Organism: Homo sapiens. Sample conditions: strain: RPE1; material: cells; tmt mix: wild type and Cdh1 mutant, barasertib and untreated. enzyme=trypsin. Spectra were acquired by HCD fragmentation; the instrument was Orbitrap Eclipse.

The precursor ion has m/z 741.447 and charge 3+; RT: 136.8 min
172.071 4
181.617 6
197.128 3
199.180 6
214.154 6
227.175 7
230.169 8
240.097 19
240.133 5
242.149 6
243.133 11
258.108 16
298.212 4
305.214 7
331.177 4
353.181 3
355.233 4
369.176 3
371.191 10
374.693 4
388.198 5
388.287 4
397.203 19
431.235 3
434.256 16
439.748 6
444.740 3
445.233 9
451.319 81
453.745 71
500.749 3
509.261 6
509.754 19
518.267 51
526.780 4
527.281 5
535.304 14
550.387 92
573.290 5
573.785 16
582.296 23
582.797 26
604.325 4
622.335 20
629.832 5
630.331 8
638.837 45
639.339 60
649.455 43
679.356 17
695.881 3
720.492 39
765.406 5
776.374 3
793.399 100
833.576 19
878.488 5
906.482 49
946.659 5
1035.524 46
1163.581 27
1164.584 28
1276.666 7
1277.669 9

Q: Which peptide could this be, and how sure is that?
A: {"[+304.2071]-ETSGNLEQLLLAVVK[+304.2071]": "99%"}

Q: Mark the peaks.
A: 793.40: b5 | 550.39: y2 | 451.32: y1 | 906.48: b6 | 1035.52: b7 | 649.46: y3 | 720.49: y4 | 1164.58: b8 13C | 1163.58: b8 | 622.34: b3 | 833.58: y5 | 240.10: int. EQ-H2O | 679.36: b4 | 434.26: b1 | 258.11: int. EQ | 535.30: b2 | 243.13: int. LE | 371.19: int. LEQ | 1277.67: b9 13C | 305.21: cleaved tag | 227.18: int. LL | 1276.67: b9 | 242.15: int. QL | 214.15: int. QL-CO | 199.18: int. LL-CO | 765.41: a5 | 946.66: y6 | 878.49: a6 | 604.33: b3-H2O | 355.23: int. QLL | 172.07: int. GN | 298.21: int. LLA | 776.37: b5-NH3 | 353.18: int. LEQ-H2O

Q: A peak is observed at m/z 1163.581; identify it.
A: m/z 1163.581 is identified as b8, representing the first 8 residues (ETSGNLEQ), charge 1+.

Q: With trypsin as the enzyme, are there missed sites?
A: No missed sites.

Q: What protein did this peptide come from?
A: Annexin A5 (ANXA5, P08758), residues 228 to 242.

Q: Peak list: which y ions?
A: y1, y2, y3, y4, y5 and y6.